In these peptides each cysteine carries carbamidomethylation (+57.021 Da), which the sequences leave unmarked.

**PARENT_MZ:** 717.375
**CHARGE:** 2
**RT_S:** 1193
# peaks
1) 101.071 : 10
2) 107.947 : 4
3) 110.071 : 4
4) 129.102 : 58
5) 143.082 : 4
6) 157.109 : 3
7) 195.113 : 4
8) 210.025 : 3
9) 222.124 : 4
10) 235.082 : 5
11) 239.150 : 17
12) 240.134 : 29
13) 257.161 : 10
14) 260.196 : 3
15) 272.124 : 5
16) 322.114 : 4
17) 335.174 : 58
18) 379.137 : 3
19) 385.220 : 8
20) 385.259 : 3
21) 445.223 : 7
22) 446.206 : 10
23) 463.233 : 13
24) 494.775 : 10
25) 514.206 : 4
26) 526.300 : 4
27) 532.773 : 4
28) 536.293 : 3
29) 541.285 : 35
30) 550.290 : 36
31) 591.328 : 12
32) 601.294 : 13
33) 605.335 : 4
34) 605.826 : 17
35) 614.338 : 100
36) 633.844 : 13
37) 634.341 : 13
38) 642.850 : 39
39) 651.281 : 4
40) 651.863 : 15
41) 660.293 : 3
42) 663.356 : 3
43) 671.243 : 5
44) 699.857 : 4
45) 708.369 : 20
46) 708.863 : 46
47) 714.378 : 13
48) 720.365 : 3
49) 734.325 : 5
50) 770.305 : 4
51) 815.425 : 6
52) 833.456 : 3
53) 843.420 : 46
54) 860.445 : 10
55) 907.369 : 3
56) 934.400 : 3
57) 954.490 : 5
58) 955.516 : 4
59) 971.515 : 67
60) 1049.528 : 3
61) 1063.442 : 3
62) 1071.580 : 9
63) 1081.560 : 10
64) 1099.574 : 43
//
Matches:
1. RVESELEKQKGM: very strong
Modified residues: none; Protein match: IQ motif and SEC7 domain-containing protein 2 (IQSEC2, Q5JU85); Taxon: Homo sapiens; Precursor neutral mass: 1432.735 Da; Specificity: one end was not made by the enzyme
Assignments:
101.071  imm. Q
239.150  b2-17
257.161  internal KQ
335.174  y3
385.220  b3
385.259  internal KQK
445.223  y4-18
446.206  y4-17
463.233  y4
541.285  b9-18(2+)
550.290  b9(2+)
591.328  y5
601.294  b5
605.335  b10-18(2+)
605.826  b10-17(2+)
614.338  b10(2+)
633.844  b11-18(2+)
634.341  b11-17(2+)
642.850  b11(2+)
708.369  p-18(2+)
708.863  p-17(2+)
714.378  b6
720.365  y6
815.425  a7
833.456  y7
843.420  b7
954.490  b8-17
971.515  b8
1049.528  y9
1071.580  a9
1081.560  b9-18
1099.574  b9

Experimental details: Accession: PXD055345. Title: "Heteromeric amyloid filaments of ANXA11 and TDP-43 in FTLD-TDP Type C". Derived from Homo sapiens. Sarkosyl-insoluble filaments were extracted from cortex of individuals with FTLD-TDP Type C and analysed by chymotryptic peptide mass spectrometry. The aim was to identify the proteins that make up the filaments, including ANXA11 together with TDP-43. Runs are STAGE-tip peptide fractions from two individuals. Sample conditions: material: prefrontal cortex, sarkosyl-insoluble filament extract; clinical group: FTLD-TDP type C; extract: sarkosyl-insoluble, chymotrypsin digest; fraction: 1. The peptides result from digestion with chymotrypsin. Acquisition: HCD on Q Exactive Plus.